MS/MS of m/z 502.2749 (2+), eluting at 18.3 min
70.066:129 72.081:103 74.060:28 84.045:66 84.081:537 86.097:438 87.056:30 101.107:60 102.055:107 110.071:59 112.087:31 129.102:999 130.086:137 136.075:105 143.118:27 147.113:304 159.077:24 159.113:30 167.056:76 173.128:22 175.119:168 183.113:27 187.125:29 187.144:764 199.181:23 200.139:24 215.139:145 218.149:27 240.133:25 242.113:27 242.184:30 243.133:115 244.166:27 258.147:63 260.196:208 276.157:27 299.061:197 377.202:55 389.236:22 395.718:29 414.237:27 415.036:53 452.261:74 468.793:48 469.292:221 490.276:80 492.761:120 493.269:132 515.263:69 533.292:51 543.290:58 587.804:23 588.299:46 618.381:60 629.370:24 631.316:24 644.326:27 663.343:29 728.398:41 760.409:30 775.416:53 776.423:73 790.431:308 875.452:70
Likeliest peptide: KDNLGSLEK, probability 99%
Calculated mass: 1002.5346 Da; Intensity explained: 44%; Observed mass: 1002.535 Da
Assignments:
70.066 129 ?
72.081 103 ?
74.060 28 ?
84.045 66 imm E-H2O
84.081 537 imm K-NH3
86.097 438 imm L/I
87.056 30 imm N
101.107 60 a1
102.055 107 imm E
110.071 59 ?
112.087 31 ?
129.102 999 y1-H2O
130.086 137 y1-NH3
136.075 105 ?
143.118 27 ?
147.113 304 y1
159.077 24 ?
159.113 30 ?
167.056 76 ?
173.128 22 ?
175.119 168 ?
183.113 27 ?
187.125 29 ?
187.144 764 ?
199.181 23 ?
200.139 24 ?
215.139 145 ?
218.149 27 ?
240.133 25 ?
242.113 27 ?
242.184 30 ?
243.133 115 ?
244.166 27 ?
258.147 63 y2-H2O
260.196 208 ?
276.157 27 y2
299.061 197 ?
377.202 55 ?
389.236 22 y3
395.718 29 ?
414.237 27 ?
415.036 53 ?
452.261 74 ?
468.793 48 ?
469.292 221 ?
490.276 80 ?
492.761 120 ?
493.269 132 precursor-H2O^2
515.263 69 ?
533.292 51 y5
543.290 58 ?
587.804 23 ?
588.299 46 ?
618.381 60 ?
629.370 24 ?
631.316 24 ?
644.326 27 ?
663.343 29 ?
728.398 41 b7
760.409 30 y7
775.416 53 ?
776.423 73 ?
790.431 308 ?
875.452 70 y8

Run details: Taxonomy: Nasonia vitripennis. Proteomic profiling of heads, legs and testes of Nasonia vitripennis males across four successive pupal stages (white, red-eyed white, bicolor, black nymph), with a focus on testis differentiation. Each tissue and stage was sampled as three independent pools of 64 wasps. Proteolysis: trypsin. The mass spectrometer used for acquisition was Q Exactive HF.